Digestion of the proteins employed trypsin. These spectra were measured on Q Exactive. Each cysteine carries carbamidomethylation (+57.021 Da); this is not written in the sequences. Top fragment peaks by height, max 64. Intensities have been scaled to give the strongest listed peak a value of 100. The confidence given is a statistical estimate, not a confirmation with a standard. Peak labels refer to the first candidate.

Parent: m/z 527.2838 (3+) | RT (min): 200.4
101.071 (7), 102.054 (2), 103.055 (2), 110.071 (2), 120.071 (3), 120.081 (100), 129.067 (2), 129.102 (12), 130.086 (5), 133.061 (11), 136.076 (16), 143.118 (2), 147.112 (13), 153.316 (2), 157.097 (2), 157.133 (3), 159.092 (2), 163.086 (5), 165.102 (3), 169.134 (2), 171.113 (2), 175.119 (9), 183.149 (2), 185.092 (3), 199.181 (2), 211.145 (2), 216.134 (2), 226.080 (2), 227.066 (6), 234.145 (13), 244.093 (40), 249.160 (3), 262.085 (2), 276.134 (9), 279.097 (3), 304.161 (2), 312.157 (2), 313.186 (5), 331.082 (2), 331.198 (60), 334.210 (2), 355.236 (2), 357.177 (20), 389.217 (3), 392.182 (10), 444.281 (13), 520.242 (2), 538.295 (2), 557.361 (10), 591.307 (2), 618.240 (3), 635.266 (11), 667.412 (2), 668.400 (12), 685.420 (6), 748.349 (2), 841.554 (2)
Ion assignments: 147.112: y1; 234.145: y2; 331.198: y3; 444.281: y4; 557.361: y5; 685.420: y6; 244.093: b2; 357.177: b3; 520.242: b4; 635.266: b5; 748.349: b6; 129.102: y1-H2O; 130.086: y1-NH3; 216.134: y2-H2O; 313.186: y3-H2O; 157.097: y3-H2O²⁺; 667.412: y6-H2O; 668.400: y6-NH3; 334.210: y6-H2O²⁺; 226.080: b2-H2O; 227.066: b2-NH3; 618.240: b5-NH3; 183.149: int LP-CO; 185.092: int PS; 211.145: int LP; 276.134: int FQ; 279.097: int YD; 355.236: int QLL; 389.217: int IFQ; 392.182: int IYD; 101.071: immonium Q; 120.081: immonium F; 136.076: immonium Y
Interpretation: DQIYDIFQLLPSK (confidence 99%)
PTMs: none; Theoretical neutral mass: 1578.8294 Da; Mass error: +0.1 ppm; Cleavages seen: 11 of 12; Residues the ladder does not order: D1-Q2